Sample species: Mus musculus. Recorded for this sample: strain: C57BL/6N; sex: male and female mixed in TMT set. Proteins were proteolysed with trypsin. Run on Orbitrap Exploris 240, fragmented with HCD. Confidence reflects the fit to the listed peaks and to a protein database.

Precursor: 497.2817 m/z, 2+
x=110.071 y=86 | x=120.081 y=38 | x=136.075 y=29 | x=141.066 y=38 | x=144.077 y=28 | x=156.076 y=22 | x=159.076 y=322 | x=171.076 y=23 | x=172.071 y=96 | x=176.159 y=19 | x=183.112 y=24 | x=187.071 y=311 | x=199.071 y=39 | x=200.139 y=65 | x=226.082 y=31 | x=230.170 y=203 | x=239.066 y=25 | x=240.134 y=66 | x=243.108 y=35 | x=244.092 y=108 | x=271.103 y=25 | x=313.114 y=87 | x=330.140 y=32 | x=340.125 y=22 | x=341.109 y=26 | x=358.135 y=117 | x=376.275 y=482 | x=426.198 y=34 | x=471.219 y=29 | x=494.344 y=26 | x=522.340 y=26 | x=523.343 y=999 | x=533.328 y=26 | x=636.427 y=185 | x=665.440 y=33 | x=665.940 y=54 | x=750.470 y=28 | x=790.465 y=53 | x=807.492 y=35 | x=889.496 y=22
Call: QDGGLFK(+229.16)
ID confidence: very likely
Runners-up: n/a
PTMs: a TMT 6/10/11-plex tag on K7
Chemical formula: C42[13C]4H73N10[15N]O13
Monoisotopic mass: 992.5494 Da
Share of listed intensity explained: 58%
Measured neutral mass: 992.549 Da
Peak identities: 120.08 [Imm-F], 226.08 [b2-18], 230.17 [whole tag], 244.09 [b2], 330.14 [a4], 340.13 [b4-18], 341.11 [b4-17], 358.14 [b4], 376.28 [y1], 471.22 [b5], 523.34 [y2], 636.43 [y3], 750.47 [y5]